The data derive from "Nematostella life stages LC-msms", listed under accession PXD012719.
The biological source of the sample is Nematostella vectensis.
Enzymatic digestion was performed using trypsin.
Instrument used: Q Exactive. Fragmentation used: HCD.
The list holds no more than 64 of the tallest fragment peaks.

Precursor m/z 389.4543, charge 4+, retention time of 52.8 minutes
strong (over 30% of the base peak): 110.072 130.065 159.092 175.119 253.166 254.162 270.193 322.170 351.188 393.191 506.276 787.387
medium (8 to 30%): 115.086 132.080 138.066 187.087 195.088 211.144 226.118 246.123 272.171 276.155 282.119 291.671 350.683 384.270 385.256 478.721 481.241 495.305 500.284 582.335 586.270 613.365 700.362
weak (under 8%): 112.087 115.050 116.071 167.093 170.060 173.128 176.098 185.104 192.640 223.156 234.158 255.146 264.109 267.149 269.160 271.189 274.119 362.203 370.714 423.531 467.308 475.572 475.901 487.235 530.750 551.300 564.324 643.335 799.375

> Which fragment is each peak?
110.072 [immonium H], 112.087 [immonium R-NH3], 159.092 [immonium W], 167.093 [internal GH-CO], 175.119 [y1], 195.088 [internal GH], 226.118 [internal PQ], 246.123 [internal SW-CO], 253.166 [b2-NH3], 254.162 [internal RP], 264.109 [internal SGH-H2O], 270.193 [b2], 274.119 [internal SW], 282.119 [internal SGH], 291.671 [b5++], 322.170 [y5++], 350.683 [y6++], 393.191 [y3], 467.308 [a4], 478.721 [y8-NH3++], 481.241 [y12+++], 487.235 [y8++], 495.305 [b4], 506.276 [y4], 530.750 [y9++], 564.324 [b5-H2O], 582.335 [b5], 586.270 [y10-NH3++], 643.335 [y5], 700.362 [y6], 787.387 [y7]

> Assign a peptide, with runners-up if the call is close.
IRPQSWSGHIAM[Oxidation]R - 99%